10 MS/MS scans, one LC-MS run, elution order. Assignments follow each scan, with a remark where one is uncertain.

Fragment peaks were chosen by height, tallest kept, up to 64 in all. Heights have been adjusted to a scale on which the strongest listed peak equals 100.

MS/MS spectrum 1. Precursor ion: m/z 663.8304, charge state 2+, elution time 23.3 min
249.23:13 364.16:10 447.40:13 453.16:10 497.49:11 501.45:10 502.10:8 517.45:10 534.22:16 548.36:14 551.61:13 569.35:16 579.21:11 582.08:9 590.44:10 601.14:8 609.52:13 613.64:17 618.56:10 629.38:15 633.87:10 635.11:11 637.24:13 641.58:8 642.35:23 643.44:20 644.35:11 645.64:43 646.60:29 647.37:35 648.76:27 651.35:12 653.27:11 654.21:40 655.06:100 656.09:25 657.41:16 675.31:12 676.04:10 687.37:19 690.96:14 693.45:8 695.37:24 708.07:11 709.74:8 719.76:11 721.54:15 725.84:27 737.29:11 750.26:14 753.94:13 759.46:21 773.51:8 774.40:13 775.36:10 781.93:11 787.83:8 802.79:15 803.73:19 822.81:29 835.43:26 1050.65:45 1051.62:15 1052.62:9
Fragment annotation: y4 at 447.40; y5 +S at 534.22; y6 +I at 647.37; y8 +ST at 835.43; y10++ +GT at 497.49; y11 +G at 1050.65; b6 at 579.21; y6-H2O at 629.38; a2 at 249.23; prec-H2O++ at 655.06; y11 M+1 at 1051.62
Potential peptides:
* YLGGTSTISDNAK [99%]
Modified residues: none | Species: Homo sapiens | Residues whose order the peaks leave open: Y1-L2, G4-T5, D10-K13

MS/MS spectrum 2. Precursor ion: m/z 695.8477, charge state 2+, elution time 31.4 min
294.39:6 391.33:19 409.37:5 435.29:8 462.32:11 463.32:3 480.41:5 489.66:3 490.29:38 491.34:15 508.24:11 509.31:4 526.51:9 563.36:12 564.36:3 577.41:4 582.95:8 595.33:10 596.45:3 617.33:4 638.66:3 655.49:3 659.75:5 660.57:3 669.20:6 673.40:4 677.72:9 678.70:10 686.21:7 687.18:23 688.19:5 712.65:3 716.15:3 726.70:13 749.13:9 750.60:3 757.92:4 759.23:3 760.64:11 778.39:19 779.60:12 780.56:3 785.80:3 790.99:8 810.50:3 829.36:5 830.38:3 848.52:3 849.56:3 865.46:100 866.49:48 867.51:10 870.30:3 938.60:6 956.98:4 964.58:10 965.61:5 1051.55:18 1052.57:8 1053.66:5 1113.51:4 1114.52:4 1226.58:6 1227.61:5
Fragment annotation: none made
Potential peptides: no reliable match

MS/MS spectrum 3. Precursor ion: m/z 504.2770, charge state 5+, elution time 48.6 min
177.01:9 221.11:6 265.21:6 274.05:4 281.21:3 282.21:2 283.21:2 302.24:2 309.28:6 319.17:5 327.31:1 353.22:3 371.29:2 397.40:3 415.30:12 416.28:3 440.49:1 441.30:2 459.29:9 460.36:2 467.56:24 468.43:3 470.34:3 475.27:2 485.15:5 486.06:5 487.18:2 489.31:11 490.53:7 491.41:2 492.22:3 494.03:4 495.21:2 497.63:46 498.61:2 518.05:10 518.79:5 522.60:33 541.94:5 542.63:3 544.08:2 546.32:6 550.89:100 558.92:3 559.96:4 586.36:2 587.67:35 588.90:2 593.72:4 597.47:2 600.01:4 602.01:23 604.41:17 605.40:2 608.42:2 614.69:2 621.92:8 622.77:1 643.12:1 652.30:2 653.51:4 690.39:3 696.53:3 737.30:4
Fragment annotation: y6 at 621.92; b5 at 559.96; b10++ at 522.60; b11++ or y10++ at 550.89; y6 M+1 at 622.77
Potential peptides:
* NKM[+15.9949]VAGLLNSGISNKTIHTSSSIK picked at isotope +1 [40%]
* something unlisted [60%]

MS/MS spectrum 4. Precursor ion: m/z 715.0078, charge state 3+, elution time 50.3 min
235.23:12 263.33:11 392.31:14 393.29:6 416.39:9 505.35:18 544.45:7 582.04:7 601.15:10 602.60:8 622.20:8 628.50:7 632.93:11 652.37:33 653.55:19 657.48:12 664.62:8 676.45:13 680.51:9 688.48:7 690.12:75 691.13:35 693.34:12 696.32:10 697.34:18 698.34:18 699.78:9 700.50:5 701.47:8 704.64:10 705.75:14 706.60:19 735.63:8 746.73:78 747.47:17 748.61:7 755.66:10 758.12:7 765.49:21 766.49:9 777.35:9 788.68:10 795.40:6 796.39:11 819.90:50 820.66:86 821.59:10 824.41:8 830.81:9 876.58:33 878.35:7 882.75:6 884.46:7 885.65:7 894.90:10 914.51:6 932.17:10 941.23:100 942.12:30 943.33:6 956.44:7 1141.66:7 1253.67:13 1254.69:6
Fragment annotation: y14++ at 690.12; y15++ +L at 746.73; y16++ +F at 819.90; y18++ +EL at 941.23; b2 +YV at 263.33; b3 +E at 392.31; b4 +L at 505.35; b5 +F at 652.37; b6 +L at 765.49; b14++ at 706.60; y5-H2O at 657.48; y18-H2O++ at 932.17; b6-H2O at 747.47; a2 at 235.23; y17++ or y8 at 876.58; b5 M+1 at 653.55; b6-H2O M+1 at 748.61; b6 M+1 at 766.49
Potential peptides:
* YVELFLN[+0.9840]STAGASGGAYEHR [40%]
* something unlisted [60%]

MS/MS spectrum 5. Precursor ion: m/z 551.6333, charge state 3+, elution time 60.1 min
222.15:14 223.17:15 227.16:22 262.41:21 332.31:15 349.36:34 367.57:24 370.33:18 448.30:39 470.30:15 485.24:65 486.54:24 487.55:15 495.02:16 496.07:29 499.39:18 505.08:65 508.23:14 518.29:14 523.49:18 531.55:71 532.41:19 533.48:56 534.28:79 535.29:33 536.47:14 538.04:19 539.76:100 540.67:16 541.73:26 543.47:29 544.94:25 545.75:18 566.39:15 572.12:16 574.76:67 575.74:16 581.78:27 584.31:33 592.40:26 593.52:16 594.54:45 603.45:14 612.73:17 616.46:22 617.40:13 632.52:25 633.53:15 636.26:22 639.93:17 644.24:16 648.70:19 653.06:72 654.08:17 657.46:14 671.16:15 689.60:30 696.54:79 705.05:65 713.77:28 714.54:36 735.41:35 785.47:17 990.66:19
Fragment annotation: none made
Potential peptides: none found

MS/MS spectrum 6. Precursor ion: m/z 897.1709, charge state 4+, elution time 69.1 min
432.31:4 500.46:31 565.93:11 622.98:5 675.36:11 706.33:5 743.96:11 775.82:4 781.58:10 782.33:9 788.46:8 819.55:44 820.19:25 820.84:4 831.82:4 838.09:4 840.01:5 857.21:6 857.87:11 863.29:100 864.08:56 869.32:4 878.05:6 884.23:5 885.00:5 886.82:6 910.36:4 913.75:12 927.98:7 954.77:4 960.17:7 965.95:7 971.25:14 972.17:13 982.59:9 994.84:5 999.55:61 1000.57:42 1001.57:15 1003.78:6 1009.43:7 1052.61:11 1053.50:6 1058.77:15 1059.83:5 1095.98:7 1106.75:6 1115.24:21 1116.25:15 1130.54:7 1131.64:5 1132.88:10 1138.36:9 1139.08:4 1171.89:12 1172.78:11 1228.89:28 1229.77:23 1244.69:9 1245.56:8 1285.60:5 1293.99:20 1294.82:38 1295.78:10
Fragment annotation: y3 +EQR at 432.31; y5 +NE at 675.36; y6 +L at 788.46; y8 +PN at 999.55; y8++ at 500.46; y9 +M at 1130.54; y9++ at 565.93; y10 +N at 1244.69; b18++ at 1058.77; b19++ +I at 1115.24; b19+++ at 743.96; b20++ +L at 1171.89; b20+++ at 781.58; b21++ +N at 1228.89; b21+++ at 819.55; b22++ +M at 1293.99; b22+++ at 863.29; b25+++ +PNL at 971.25; y8 M+1 at 1000.57; y9 M+1 at 1131.64; y10 M+1 at 1245.56
Potential peptides:
* ADAQQN[+0.9840]KFNKDQQ[+0.9840]SAFYEILNMPNLNEEQR [10%]
* ADAQQN[+0.9840]KFNKDQ[+0.9840]QSAFYEILNMPNLNEEQR [5%]
* ADAQQN[+0.9840]KFN[+0.9840]KDQQSAFYEILNMPNLNEEQR [5%]
* ADAQ[+0.9840]QNKFNKDQQ[+0.9840]SAFYEILNMPNLNEEQR [5%]
* something unlisted [75%]

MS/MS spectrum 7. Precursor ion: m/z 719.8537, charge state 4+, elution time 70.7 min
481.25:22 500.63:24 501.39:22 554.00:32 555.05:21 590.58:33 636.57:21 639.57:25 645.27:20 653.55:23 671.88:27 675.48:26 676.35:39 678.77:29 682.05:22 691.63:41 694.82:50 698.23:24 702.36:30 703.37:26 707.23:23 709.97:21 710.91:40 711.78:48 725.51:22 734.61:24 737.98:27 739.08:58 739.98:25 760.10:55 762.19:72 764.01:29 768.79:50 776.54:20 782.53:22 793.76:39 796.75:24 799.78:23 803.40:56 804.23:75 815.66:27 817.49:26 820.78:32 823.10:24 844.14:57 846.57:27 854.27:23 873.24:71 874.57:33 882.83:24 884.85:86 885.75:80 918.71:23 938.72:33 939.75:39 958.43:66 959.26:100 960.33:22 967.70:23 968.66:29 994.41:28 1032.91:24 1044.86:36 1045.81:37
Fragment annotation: y5 at 676.35; y12++ at 739.08; y13++ +E at 803.40; y14++ +Y at 884.85; y14+++ at 590.58; y15++ +F at 958.43; b6 at 776.54; b8++ +NA at 481.25; b10++ +FY at 636.57; b17++ at 1044.86
Potential peptides:
* FN[+0.9840]KEQQNAFYEILHLPNLN[+0.9840]EEQR [15%]
* FNKEQ[+0.9840]QNAFYEILHLPNLN[+0.9840]EEQR [15%]
* FNKEQQ[+0.9840]NAFYEILHLPNLN[+0.9840]EEQR [10%]
* FN[+0.9840]KEQQNAFYEILHLPNLNEEQ[+0.9840]R [10%]
* something unlisted [50%]

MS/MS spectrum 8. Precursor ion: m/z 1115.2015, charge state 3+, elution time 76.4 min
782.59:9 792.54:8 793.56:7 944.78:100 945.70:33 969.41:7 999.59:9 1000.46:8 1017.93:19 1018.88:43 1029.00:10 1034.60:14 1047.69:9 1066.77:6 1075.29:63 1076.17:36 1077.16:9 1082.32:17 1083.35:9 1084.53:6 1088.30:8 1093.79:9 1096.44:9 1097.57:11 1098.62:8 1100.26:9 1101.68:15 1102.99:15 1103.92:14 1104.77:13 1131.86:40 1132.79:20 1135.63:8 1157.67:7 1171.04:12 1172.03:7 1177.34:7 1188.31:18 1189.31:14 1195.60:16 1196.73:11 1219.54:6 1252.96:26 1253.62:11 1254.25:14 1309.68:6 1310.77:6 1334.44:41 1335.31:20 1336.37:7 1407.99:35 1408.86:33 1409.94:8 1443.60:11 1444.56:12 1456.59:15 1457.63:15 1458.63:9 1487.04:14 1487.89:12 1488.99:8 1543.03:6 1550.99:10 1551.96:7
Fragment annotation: y13++ at 782.59; y16++ +PNL at 944.78; y17++ +M[+15.9949] at 1017.93; y18++ +N at 1075.29; y19++ +L at 1131.86; y20++ +I at 1188.31; y21++ +E at 1252.96; y22++ +Y at 1334.44; y23++ +F at 1407.99; y24++ +A at 1443.60; y25++ +S at 1487.04; y26++ +Q at 1550.99; b8 at 969.41; b9 +I at 1082.32; b10 +L at 1195.60; b11 +N at 1309.68; b12 +M[+15.9949] at 1456.59; b26++ at 1543.03; b9 M+1 at 1083.35; b10 M+1 at 1196.73; b12 M+1 at 1457.63
Potential peptides:
* DQQSAFYEILNM[+15.9949]PNLNEEQRN[+0.9840]GFIQSLK [60%]
* DQQSAFYEILNM[+15.9949]PNLN[+0.9840]EEQRNGFIQSLK [15%]
* DQQSAFYEILNM[+15.9949]PNLNEEQ[+0.9840]RNGFIQSLK [10%]
* DQQSAFYEILNM[+15.9949]PNLNEEQRNGFIQ[+0.9840]SLK [5%]
Species: Staphylococcus aureus

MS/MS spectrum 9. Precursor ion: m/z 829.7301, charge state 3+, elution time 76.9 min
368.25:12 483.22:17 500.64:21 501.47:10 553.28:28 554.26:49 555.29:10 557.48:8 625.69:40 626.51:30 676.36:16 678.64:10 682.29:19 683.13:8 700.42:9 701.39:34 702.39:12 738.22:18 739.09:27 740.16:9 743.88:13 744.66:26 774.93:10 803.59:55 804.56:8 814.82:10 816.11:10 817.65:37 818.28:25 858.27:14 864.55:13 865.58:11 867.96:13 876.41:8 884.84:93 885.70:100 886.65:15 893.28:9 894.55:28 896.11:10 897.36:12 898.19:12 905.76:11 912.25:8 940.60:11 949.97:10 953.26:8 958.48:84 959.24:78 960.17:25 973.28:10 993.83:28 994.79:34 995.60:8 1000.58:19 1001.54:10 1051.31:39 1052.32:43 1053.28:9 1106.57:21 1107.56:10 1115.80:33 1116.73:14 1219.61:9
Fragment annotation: y5 at 676.36; y8 +PNL at 1000.58; y9++ +L at 557.48; y10++ +H at 625.69; y11++ +L at 682.29; y12++ +I at 739.09; y13++ +E at 803.59; y14++ +Y at 884.84; y15++ +F at 958.48; y17++ +N[+0.9840]A at 1051.31; y18++ +Q at 1115.80; b12++ at 744.66; b3-H2O at 368.25; b4-H2O at 483.22; b5-H2O at 554.26; b10-H2O at 1219.61; y17+++ or b6-H2O at 701.39; b9-H2O or y18-H2O++ at 1106.57; b5-H2O M+1 at 555.29; y8 M+1 at 1001.54
Potential peptides:
* EQQN[+0.9840]AFYEILHLPNLN[+0.9840]EEQR [45%]
* EQQN[+0.9840]AFYEILHLPNLNEEQ[+0.9840]R [20%]
* EQQ[+0.9840]NAFYEILHLPNLN[+0.9840]EEQR [10%]
* EQQ[+0.9840]NAFYEILHLPNLNEEQ[+0.9840]R [5%]
* something unlisted [20%]
Species: Staphylococcus aureus

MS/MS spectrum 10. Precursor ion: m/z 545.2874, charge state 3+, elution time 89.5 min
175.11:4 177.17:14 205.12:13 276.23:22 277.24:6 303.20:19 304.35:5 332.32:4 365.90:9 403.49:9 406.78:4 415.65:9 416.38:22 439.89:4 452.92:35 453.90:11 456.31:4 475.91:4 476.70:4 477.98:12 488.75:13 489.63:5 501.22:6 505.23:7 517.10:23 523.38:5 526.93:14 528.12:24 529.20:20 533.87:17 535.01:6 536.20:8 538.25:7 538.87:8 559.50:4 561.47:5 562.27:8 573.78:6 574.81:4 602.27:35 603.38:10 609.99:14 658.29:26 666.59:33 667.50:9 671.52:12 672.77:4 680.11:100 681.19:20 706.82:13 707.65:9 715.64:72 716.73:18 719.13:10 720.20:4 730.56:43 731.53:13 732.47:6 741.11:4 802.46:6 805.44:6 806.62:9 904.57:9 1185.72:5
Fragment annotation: y1 +R at 175.11; y3 +QI at 416.38; y7 at 904.57; y7++ at 452.92; y8++ +K at 517.10; y9++ +N at 573.78; b5 at 602.27; b6++ +K at 365.90; b9++ +PQ[+0.9840]D at 536.20; b10++ +F at 609.99; b6 or b12++ at 730.56; b5 M+1 at 603.38
Potential peptides:
* RMLSNKPQ[+0.9840]DFQIR [45%]
* RMLSN[+0.9840]KPQDFQIR [35%]
* something unlisted [20%]

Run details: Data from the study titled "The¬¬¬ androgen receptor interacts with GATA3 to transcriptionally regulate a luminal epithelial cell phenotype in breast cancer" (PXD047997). Organism: Homo sapiens. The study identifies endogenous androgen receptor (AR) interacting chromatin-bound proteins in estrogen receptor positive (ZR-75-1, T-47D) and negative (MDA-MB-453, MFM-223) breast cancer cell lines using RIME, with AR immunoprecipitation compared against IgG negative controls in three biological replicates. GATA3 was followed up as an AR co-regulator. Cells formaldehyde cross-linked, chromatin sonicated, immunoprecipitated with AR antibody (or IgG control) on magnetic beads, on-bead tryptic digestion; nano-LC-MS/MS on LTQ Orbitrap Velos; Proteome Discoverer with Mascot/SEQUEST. Sample conditions: material: breast cancer cell line chromatin; extract: chromatin immunoprecipitation (RIME). For digestion, trypsin was used. Acquisition details: instrument LTQ Orbitrap Velos, fragmentation CID. Low-resolution MS/MS; allow 0.5 m/z on fragment masses.